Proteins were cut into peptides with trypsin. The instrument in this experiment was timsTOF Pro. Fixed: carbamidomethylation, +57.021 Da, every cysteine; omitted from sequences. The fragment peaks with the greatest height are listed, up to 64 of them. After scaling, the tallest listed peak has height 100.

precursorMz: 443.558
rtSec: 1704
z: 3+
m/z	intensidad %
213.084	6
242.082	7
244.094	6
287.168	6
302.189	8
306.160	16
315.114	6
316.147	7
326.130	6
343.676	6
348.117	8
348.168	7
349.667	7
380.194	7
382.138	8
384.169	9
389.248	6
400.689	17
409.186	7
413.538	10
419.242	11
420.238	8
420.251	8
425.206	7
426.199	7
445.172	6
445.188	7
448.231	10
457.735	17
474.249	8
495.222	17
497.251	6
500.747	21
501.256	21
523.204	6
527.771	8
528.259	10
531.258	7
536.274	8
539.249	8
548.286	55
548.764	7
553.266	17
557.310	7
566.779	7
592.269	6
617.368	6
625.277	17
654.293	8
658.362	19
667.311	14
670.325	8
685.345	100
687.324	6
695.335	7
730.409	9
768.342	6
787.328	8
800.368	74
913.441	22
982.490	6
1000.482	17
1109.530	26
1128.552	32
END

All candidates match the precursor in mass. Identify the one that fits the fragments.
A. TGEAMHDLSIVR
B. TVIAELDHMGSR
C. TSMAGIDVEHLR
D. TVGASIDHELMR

Candidate D: TVGASIDHELMR. b and y ions matched in the spectrum: 1 for A, 1 for B, 0 for C and 11 for D.

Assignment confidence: 0.99
Fragment annotation:
685.345	y5+
800.368	y6+
548.286	y4+
1128.552	y10+
913.441	y7+
500.747	y8++
1000.482	y8+
400.689	y6++
495.222	int. IDHE
306.160	y2+
419.242	y3+
448.231	y7-H2O++
382.138	int. DHE
536.274	y9++
380.194	int. HEL
531.258	y4-NH3+
982.490	y8-H2O+